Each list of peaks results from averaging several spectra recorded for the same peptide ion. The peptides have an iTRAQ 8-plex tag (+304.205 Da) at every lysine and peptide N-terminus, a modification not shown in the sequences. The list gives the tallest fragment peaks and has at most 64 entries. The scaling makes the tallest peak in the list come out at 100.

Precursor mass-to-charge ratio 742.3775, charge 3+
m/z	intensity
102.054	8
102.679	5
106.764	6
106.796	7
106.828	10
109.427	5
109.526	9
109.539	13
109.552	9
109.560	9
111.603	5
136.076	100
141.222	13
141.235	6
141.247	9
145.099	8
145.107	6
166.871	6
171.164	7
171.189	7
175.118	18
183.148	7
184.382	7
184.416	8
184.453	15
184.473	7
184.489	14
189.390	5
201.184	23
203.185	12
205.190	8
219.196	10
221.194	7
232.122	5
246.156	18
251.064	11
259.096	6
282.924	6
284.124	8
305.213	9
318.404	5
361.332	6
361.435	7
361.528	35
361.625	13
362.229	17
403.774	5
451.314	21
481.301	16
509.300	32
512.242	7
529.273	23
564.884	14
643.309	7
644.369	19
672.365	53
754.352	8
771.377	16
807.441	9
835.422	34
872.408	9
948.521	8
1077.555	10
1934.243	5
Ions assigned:
m/z 102.054: immonium E
m/z 136.076: immonium Y
m/z 175.118: y1
m/z 246.156: y2
m/z 284.124: int. PGE
m/z 305.213: tag ion
m/z 362.229: b1
m/z 481.301: a2
m/z 509.300: b2
m/z 512.242: y5-NH3
m/z 529.273: y5
m/z 643.309: y6
m/z 644.369: a3
m/z 672.365: b3
m/z 754.352: y7-NH3
m/z 771.377: y7
m/z 807.441: a4
m/z 835.422: b4
m/z 948.521: b5
m/z 1077.555: b6
Proposed peptides: {"GFYYIEYTLQNPGEAR": "99%"}
Matched intensity: 51% | Cleavages seen: 11 of 15 | Organism: Arabidopsis thaliana | Order not shown by the fragments: Y7-L9, P12-E14

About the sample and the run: Taxonomy: Arabidopsis thaliana. Spectra were acquired by HCD fragmentation.